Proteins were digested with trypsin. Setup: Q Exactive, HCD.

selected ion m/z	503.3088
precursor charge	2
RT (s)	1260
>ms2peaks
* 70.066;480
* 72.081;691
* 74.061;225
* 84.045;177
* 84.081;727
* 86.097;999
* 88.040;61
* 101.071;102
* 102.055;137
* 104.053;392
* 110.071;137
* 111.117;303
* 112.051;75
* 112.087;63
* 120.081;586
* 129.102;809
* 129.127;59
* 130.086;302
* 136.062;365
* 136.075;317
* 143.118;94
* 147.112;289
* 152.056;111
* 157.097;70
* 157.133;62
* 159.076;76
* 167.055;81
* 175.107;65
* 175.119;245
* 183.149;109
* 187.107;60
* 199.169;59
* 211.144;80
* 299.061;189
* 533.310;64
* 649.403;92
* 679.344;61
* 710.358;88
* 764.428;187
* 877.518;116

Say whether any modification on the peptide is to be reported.
No, nothing to report.

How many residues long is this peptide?
8 residues.

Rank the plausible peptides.
KLDVYLVR
Certainty: 99%

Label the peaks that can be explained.
- 72.081: immonium V
- 84.081: immonium K-17
- 86.097: immonium L/I
- 88.040: immonium D
- 112.087: immonium R-17
- 136.075: immonium Y
- 175.119: y(1)
- 533.310: y(4)-17
- 649.403: y(5)
- 764.428: y(6)
- 877.518: y(7)

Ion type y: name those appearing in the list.
y1, y5, y6 and y7.

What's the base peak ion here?
The ion immonium L/I gives the peak at m/z 86.097; it corresponds to the immonium ion of leucine or isoleucine.